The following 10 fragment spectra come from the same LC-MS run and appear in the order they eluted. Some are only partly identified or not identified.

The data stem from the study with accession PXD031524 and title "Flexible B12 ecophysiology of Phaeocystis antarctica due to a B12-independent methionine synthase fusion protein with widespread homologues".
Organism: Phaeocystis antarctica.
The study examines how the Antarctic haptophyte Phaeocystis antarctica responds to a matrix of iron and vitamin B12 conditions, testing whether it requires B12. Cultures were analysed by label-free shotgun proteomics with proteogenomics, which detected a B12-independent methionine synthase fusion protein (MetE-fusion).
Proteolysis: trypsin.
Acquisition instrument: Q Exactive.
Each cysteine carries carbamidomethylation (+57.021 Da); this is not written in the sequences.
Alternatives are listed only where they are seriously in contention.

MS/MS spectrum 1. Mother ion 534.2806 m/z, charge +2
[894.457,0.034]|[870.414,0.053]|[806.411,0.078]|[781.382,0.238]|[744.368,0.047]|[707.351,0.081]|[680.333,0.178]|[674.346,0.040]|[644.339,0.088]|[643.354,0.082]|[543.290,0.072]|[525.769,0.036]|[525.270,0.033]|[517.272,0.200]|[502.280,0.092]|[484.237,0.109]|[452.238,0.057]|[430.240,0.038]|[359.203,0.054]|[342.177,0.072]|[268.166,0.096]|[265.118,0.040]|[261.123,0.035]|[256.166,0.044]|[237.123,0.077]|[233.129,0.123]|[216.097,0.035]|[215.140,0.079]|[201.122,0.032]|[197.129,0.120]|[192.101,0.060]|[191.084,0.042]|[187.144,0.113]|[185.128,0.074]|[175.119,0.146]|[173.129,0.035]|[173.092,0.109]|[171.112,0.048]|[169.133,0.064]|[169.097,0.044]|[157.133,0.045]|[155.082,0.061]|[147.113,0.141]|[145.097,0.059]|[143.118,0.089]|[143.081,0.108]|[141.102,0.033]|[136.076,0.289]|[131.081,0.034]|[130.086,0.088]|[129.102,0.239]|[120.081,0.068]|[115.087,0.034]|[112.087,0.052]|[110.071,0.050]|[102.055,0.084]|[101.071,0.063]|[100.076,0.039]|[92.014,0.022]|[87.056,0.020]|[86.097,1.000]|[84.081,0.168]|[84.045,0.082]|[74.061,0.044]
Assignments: 175.119 is y1 +R | 359.203 is y3 +PS | 430.240 is y4 +A | 517.272 is y5 +S | 680.333 is y6 +Y | 781.382 is y7 +T | 173.092 is b2 +AT | 342.177 is y3-NH3 | 155.082 is b2-H2O | 268.166 is b3-H2O | 145.097 is a2 | 525.270 is p-NH3++ | 141.102 is internal AP-CO | 169.097 is internal AP | 187.144 is internal TI-CO | 197.129 is internal TI-H2O | 215.140 is internal TI | 237.123 is internal TY-CO | 265.118 is internal TY | 74.061 is T immonium | 86.097 is L/I immonium | 112.087 is R-NH3 immonium | 136.076 is Y immonium | 525.769 is p-NH3++ iso1
Leading candidate: ATITYSAPSR picked at isotope +1, 99%
Theoretical neutral mass: 1065.5455 Da

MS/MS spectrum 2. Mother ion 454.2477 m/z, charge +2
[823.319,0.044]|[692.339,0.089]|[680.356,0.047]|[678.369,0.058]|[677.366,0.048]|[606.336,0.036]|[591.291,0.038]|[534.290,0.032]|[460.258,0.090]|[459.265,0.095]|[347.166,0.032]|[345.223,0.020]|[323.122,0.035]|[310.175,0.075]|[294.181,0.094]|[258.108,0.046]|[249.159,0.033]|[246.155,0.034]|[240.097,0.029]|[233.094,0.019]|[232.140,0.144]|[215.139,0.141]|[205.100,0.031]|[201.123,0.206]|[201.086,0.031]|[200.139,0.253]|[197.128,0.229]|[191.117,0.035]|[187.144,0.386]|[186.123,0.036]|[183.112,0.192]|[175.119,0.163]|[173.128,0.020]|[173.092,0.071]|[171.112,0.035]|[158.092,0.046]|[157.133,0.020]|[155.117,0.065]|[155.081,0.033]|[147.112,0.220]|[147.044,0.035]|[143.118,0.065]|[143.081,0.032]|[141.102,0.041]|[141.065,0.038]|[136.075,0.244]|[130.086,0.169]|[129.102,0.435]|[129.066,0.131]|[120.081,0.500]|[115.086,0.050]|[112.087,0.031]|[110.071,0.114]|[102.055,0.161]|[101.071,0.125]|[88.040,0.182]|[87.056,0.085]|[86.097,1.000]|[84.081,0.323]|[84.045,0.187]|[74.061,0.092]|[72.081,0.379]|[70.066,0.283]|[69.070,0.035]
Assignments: 175.119 is y1 +R | 246.155 is y2 +A | 345.223 is y3 +V | 459.265 is y4 +N | 606.336 is y5 +F | 677.366 is y6 +A | 158.092 is y1-NH3 | 102.055 is a1 | 201.123 is a2 | 72.081 is V immonium | 84.045 is E-H2O immonium | 87.056 is N immonium | 112.087 is R-NH3 immonium | 120.081 is F immonium | 678.369 is y6 iso1
Leading candidate: EVAFNVAR picked at isotope +2, 85%
Theoretical neutral mass: 904.4767 Da

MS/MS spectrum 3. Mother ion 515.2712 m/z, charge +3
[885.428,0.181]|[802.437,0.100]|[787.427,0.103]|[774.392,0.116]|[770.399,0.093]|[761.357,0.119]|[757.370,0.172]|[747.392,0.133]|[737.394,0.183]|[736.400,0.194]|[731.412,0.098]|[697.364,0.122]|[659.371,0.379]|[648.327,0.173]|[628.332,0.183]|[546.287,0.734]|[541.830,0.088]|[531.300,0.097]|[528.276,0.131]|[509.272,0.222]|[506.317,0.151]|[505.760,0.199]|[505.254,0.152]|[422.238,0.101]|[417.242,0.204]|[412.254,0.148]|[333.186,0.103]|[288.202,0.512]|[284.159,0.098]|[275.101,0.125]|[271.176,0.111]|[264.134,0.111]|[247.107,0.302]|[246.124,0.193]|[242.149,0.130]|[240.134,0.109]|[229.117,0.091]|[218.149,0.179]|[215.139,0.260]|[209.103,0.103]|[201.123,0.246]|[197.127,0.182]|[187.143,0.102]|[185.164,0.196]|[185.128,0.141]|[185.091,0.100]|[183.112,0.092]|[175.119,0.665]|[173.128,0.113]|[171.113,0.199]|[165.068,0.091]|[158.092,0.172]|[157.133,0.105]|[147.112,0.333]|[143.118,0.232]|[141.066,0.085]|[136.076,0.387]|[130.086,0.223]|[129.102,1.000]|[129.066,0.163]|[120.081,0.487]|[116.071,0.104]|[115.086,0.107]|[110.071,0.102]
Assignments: 175.119 is y1 +R | 288.202 is y2 +I | 417.242 is y3 +E | 546.287 is y4 +E | 659.371 is y5 +I | 787.427 is y6 +Q | 242.149 is b2 +KP(ox) | 412.254 is b4 +GL | 628.332 is b6 +SE | 757.370 is b7 +E | 885.428 is b8 +Q | 158.092 is y1-NH3 | 528.276 is y4-H2O | 770.399 is y6-NH3 | 271.176 is a3 | 284.159 is internal P(ox)GL
Leading candidate: KP(ox)GLSEEQIEEIR, 75%

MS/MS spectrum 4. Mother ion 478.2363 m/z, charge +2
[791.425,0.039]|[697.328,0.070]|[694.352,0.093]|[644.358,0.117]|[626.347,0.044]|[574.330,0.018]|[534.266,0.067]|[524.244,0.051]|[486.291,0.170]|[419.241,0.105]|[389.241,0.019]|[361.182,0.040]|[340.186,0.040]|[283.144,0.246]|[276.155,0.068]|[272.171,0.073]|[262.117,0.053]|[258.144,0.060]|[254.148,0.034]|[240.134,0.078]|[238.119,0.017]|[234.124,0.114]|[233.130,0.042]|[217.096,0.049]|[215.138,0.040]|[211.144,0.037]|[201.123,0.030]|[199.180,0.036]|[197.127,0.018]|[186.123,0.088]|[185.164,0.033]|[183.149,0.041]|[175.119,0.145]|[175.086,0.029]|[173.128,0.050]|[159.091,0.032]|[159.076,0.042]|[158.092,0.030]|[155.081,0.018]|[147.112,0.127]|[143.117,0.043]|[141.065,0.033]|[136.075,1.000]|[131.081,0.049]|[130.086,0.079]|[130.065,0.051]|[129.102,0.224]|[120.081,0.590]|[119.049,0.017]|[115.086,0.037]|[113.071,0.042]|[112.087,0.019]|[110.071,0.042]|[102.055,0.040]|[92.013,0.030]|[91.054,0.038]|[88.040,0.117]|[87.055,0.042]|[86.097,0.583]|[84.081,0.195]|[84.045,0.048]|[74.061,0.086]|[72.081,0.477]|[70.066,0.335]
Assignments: 175.119 is y1 +R | 272.171 is y2 +P | 419.241 is y3 +F | 534.266 is y4 +D | 697.328 is y5 +Y | 159.076 is b2 +GT | 258.144 is b3 +V | 158.092 is y1-NH3 | 141.065 is b2-H2O | 240.134 is b3-H2O | 131.081 is a2 | 173.128 is internal TV-CO | 201.123 is internal TV | 70.066 is P immonium | 72.081 is V immonium | 74.061 is T immonium | 88.040 is D immonium | 112.087 is R-NH3 immonium | 120.081 is F immonium | 136.075 is Y immonium
Leading candidate: GTVYDFPR picked at isotope +1, 75%

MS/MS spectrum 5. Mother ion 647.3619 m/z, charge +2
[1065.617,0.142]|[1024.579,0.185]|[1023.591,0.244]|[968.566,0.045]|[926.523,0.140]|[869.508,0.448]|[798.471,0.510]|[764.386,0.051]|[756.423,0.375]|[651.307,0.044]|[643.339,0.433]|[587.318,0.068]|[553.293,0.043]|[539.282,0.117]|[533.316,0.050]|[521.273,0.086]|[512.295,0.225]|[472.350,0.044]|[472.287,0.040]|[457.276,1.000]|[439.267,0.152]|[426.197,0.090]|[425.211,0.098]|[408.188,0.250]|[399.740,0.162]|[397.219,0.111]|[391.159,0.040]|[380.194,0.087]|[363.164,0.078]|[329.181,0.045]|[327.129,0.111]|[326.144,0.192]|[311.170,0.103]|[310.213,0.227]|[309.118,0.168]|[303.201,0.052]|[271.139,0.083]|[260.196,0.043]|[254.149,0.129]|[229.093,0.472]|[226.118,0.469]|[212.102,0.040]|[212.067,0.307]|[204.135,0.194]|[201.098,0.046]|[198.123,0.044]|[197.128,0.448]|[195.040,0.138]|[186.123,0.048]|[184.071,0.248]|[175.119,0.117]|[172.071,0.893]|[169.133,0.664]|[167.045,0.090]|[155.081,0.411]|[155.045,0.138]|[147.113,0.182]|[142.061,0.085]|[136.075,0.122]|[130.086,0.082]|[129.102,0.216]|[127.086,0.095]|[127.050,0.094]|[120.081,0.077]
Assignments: none
Leading candidate: unassigned

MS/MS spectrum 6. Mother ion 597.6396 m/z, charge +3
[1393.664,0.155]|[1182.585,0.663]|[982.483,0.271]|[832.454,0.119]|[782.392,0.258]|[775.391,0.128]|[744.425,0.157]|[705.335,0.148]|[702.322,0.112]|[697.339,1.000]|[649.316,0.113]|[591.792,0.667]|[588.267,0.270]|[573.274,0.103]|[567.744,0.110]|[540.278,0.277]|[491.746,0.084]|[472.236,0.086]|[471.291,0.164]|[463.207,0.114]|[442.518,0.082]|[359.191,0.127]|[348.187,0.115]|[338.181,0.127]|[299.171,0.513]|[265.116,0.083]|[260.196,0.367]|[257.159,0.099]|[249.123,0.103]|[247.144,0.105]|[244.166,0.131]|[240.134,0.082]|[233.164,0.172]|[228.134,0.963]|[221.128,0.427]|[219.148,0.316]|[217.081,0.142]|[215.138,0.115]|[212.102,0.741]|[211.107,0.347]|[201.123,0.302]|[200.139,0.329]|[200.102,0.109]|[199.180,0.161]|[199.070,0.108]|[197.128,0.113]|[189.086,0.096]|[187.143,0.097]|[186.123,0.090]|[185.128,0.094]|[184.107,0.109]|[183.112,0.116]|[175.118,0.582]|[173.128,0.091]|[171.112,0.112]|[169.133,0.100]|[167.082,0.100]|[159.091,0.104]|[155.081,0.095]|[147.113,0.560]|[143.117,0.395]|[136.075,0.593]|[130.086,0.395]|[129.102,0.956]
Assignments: 147.113 is y1 +K | 260.196 is y2 +L | 1182.585 is y11 | 591.792 is y11++ | 1393.664 is y13 +PN | 697.339 is y13++ | 782.392 is y15++ +AV | 228.134 is b2 +VQ | 299.171 is b3 +A | 129.102 is y1-H2O | 130.086 is y1-NH3 | 211.107 is b2-NH3 | 200.139 is a2
Leading candidate: VQAVPNPGSSPEFAQLK + a sodium ion in place of a proton (+21.982 Da) (site open), 40%

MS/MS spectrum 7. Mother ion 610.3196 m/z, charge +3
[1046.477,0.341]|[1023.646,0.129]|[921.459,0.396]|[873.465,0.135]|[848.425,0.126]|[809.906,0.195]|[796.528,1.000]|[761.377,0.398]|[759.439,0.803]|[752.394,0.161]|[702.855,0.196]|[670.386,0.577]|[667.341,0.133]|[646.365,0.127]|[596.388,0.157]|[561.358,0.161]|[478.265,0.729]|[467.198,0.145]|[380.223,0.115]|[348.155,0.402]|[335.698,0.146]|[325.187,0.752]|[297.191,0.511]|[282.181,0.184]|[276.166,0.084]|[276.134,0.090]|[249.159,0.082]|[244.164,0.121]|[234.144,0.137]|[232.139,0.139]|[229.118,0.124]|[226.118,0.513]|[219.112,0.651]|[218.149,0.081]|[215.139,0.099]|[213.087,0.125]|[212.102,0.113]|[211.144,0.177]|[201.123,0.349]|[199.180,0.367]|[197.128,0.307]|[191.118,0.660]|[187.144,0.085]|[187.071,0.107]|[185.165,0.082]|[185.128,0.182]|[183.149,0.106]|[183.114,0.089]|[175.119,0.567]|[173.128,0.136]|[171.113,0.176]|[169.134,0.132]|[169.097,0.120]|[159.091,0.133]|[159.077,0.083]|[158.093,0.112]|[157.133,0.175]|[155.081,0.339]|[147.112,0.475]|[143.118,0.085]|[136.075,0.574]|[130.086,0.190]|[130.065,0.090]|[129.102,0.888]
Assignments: 175.119 is y1 +R | 232.139 is y2 +G | 670.386 is y6 | 335.698 is y6++ | 667.341 is y13++ | 702.855 is y14++ +A | 752.394 is y15++ +V | 809.906 is y16++ +D | 211.144 is b2 +LP | 1046.477 is b11 | 158.093 is y1-NH3 | 478.265 is b5-H2O | 183.149 is a2
Leading candidate: LPDVAGGDAVEIPLVEGR + a sodium ion in place of a proton (+21.982 Da) (site open), 40%

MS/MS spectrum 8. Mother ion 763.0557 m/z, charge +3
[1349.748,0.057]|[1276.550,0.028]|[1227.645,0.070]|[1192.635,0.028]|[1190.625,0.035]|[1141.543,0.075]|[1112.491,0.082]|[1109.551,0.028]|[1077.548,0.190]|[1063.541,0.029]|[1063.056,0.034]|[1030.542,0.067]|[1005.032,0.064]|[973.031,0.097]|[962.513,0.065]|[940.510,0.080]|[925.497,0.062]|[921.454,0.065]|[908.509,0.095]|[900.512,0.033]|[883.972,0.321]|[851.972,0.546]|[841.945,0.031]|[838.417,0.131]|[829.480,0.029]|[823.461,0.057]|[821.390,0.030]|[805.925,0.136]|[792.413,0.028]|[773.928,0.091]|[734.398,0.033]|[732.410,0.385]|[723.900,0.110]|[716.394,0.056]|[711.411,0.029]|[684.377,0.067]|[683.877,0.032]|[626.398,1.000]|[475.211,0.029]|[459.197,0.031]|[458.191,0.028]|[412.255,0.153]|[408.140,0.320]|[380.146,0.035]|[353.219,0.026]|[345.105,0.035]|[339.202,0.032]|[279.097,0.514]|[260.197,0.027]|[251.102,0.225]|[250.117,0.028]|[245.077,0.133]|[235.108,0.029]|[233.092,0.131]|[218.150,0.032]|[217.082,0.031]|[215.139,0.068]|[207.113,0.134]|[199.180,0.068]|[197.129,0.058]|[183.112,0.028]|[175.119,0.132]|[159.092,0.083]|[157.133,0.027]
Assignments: 175.119 is y1 +R | 626.398 is y5 | 683.877 is y11++ | 732.410 is y12++ +P | 805.925 is y13++ +M(ox) | 883.972 is y15++ +GV | 940.510 is y16++ +I | 1005.032 is y17++ +E | 279.097 is b2 +YD | 408.140 is b3 +E | 925.497 is y7-H2O | 723.900 is y12-NH3++ | 773.928 is y13-CH4SO++ | 851.972 is y15-CH4SO++ | 908.509 is y16-CH4SO++ | 973.031 is y17-CH4SO++ | 251.102 is a2 | 380.146 is a3 | 217.082 is internal DE-CO | 245.077 is internal DE | 339.202 is internal PLQ | 159.092 is W immonium
Leading candidate: YDEIGVM(ox)PPLGRW(ox)DPLQIR, 35% or YDEIGVM(ox)PP(ox)LGRWDPLQIR, 5%

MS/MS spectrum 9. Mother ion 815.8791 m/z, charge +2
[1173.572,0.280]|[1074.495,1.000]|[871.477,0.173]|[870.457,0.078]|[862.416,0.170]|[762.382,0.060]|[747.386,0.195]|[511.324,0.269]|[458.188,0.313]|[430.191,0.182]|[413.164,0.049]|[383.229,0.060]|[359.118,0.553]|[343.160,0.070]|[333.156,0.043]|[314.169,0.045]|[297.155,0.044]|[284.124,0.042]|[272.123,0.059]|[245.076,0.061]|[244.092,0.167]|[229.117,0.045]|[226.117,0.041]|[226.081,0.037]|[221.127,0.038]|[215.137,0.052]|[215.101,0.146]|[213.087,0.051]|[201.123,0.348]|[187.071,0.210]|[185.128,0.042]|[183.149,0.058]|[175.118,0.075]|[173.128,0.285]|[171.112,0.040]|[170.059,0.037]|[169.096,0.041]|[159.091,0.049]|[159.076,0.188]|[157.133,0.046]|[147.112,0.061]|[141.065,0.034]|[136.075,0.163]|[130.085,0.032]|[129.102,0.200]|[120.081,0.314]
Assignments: 175.118 is y1 +R | 747.386 is y5 | 862.416 is y6 +D | 1074.495 is y8 +PD | 1173.572 is y9 +V | 187.071 is b2 +DA | 244.092 is b3 +G | 359.118 is b4 +D | 458.188 is b5 +V | 226.081 is b3-H2O | 159.076 is a2 | 430.191 is a5 | 213.087 is internal PD | 215.101 is internal DV | 272.123 is internal GDV | 314.169 is internal DVV | 343.160 is internal AGDV | 159.091 is W immonium
Leading candidate: DAGDVVPDDW(ox)LWAR, 35% or DAGDVVPDDWLW(ox)AR, 35%

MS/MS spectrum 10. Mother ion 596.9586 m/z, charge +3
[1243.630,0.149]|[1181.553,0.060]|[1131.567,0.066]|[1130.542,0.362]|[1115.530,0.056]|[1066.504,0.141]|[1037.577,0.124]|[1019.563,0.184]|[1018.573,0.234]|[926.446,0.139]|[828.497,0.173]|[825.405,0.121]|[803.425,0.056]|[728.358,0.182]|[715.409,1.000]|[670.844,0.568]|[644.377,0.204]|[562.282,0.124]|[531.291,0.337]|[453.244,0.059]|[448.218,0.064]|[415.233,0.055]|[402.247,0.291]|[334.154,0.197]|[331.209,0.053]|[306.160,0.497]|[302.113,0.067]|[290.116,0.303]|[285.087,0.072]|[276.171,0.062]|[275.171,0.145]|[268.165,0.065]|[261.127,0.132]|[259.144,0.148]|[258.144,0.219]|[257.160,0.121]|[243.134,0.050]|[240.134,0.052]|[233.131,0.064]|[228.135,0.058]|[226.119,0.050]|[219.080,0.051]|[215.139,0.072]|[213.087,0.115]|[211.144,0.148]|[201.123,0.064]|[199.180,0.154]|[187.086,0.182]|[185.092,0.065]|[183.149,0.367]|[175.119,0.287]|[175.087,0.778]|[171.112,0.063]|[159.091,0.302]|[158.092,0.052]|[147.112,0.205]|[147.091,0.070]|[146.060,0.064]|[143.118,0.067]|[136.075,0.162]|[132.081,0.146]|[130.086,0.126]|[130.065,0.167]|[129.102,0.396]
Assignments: 147.112 is y1 +K | 275.171 is y2 +Q | 825.405 is y8 | 926.446 is y9 +T | 1130.542 is y11 +GF | 1243.630 is y12 +L | 670.844 is y13++ +P | 728.358 is y14++ +D | 334.154 is b2 +FW | 129.102 is y1-H2O | 130.086 is y1-NH3 | 257.160 is y2-H2O | 258.144 is y2-NH3 | 306.160 is a2 | 268.165 is internal PLG | 415.233 is internal PLGF | 159.091 is W immonium
Leading candidate: FWDPLGFTGALSAEQK, carrying a sodium ion in place of a proton (+21.982 Da) at an undetermined site, 90%